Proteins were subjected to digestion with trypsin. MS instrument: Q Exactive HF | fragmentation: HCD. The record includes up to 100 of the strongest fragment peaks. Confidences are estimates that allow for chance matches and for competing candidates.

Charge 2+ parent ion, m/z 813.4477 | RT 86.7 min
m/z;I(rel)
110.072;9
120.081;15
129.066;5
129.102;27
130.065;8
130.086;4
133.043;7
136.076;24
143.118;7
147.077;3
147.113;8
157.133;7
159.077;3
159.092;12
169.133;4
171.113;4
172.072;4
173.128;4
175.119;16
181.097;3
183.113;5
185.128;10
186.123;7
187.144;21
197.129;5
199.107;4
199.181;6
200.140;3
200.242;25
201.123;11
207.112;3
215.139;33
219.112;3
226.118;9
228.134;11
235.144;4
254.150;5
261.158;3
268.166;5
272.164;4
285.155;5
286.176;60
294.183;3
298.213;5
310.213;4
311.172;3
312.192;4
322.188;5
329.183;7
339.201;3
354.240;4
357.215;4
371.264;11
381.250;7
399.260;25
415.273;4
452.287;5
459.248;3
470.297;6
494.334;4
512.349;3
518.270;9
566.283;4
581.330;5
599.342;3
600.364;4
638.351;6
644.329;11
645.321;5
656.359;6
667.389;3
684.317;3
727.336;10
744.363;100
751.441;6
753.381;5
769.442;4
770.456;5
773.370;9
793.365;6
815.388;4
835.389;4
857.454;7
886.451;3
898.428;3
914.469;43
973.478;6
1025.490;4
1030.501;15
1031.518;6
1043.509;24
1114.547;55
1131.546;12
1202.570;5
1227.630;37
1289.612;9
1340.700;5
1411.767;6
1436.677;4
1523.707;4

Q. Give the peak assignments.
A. 175.12 = y1, 518.27 = y4, 744.36 = y6, 857.45 = y7, 914.47 = y8, 1043.51 = y9, 1114.55 = y10, 1227.63 = y11, 215.14 = b2, 286.18 = b3, 399.26 = b4, 512.35 = b5, 769.44 = b8, 727.34 = y6-NH3, 197.13 = b2-H2O, 268.17 = b3-H2O, 381.25 = b4-H2O, 494.33 = b5-H2O, 751.44 = b8-H2O, 187.14 = a2, 371.26 = a4, 143.12 = int(GI-CO), 157.13 = int(IA-CO), 171.11 = int(GI), 185.13 = int(IA), 298.21 = int(IAI)

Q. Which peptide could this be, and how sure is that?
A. TIAIIAEGIPENQTR
Confidence: 99%

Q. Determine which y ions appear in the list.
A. y1, y4, y6, y7, y8, y9, y10 and y11.

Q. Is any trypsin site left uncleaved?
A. Missed cleavages: none.